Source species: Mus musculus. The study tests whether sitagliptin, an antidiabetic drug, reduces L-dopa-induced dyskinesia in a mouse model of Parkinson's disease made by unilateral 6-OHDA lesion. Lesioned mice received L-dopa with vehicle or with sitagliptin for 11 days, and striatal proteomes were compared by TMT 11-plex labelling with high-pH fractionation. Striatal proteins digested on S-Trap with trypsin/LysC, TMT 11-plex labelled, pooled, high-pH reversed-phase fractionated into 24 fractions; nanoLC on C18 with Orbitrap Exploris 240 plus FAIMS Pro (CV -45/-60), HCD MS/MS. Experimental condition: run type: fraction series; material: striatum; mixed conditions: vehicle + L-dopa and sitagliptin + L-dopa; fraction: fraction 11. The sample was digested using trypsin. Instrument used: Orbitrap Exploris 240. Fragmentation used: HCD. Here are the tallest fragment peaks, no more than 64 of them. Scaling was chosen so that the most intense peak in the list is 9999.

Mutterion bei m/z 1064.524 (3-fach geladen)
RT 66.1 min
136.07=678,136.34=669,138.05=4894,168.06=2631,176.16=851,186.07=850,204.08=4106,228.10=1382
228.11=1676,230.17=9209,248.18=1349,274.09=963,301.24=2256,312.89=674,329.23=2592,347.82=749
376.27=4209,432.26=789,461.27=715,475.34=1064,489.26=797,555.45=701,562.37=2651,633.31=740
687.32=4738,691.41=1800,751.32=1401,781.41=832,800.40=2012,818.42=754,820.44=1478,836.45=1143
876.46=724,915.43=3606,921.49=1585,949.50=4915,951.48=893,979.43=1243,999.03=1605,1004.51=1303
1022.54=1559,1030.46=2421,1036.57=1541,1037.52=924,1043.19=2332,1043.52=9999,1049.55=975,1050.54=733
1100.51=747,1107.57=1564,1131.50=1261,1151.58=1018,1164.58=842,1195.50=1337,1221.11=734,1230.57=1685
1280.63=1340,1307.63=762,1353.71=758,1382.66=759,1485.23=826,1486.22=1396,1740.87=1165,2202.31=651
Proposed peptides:
1. (tmt)-VC(cam)M(ox)DLN(deam)DTVPEYK(tmt)ETTEESVK(tmt), 0.99
Mods: a TMT 6/10/11-plex tag on the N-terminus, carbamidomethylation on C2, oxidation on M3, deamidation on N6, a TMT 6/10/11-plex tag on K13 and a TMT 6/10/11-plex tag on K21
Calculated mass: 3190.5870 Da
Cleavages seen: 17 of 20
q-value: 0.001
Stretches of unproven order: M3-D4, P10-E11, Y12-K13
Matched peaks:
| m/z | ion |
|---|---|
| 136.07 | immonium Y |
| 230.17 | whole tag |
| 301.24 | a1 |
| 329.23 | b1 |
| 376.27 | y1 |
| 461.27 | a2 |
| 475.34 | y2 |
| 489.26 | b2 |
| 562.37 | y3 |
| 687.32 | b4-CH4SO |
| 691.41 | y4 |
| 751.32 | b4 |
| 800.40 | b5-CH4SO |
| 820.44 | y5 |
| 836.45 | y10(2+) |
| 876.46 | internal-PEYK(tmt)E |
| 915.43 | b6-CH4SO |
| 921.49 | y6 |
| 949.50 | y12(2+) |
| 979.43 | b6 |
| 999.03 | y13(2+) |
| 1022.54 | y7 |
| 1030.46 | b7-CH4SO |
| 1043.19 | parent-CH4SO(3+) |
| 1049.55 | y14(2+) |
| 1131.50 | b8-CH4SO |
| 1151.58 | y8 |
| 1164.58 | y16(2+) |
| 1195.50 | b8 |
| 1221.11 | y17(2+) |
| 1230.57 | b9-CH4SO |